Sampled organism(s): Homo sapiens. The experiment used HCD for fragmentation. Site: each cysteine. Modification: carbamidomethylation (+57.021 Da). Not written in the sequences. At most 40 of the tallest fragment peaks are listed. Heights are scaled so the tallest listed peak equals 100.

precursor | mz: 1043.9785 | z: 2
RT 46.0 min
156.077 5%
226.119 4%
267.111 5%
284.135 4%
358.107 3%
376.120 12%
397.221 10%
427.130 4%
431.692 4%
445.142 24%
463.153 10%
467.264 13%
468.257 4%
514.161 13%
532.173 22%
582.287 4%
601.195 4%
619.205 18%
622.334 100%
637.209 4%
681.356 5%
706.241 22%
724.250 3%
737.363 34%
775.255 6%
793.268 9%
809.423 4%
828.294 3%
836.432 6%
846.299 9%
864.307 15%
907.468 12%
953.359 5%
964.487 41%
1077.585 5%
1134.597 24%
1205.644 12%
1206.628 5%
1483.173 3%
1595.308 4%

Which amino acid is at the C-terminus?
Histidine [H].

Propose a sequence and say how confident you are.
[Acetyl]-MDSSSSSSAAGLGAVDPQLQH
Match confidence: 99%

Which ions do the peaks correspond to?
622.33 -> y(5), 964.49 -> y(9), 737.36 -> y(6), 1134.60 -> y(11), 445.14 -> b(4)-H2O, 532.17 -> b(5)-H2O, 706.24 -> b(7)-H2O, 619.21 -> b(6)-H2O, 864.31 -> b(9)-H2O, 467.26 -> int PQLQ, 907.47 -> y(8), 1205.64 -> y(12), 376.12 -> b(3), 397.22 -> y(3), 463.15 -> b(4), 793.27 -> b(8)-H2O, 836.43 -> y(7), 1077.59 -> y(10), 267.11 -> y(2)-NH3, 953.36 -> b(10), 156.08 -> y(1), 226.12 -> int PQ, 284.14 -> y(2), 724.25 -> b(7), 358.11 -> b(3)-H2O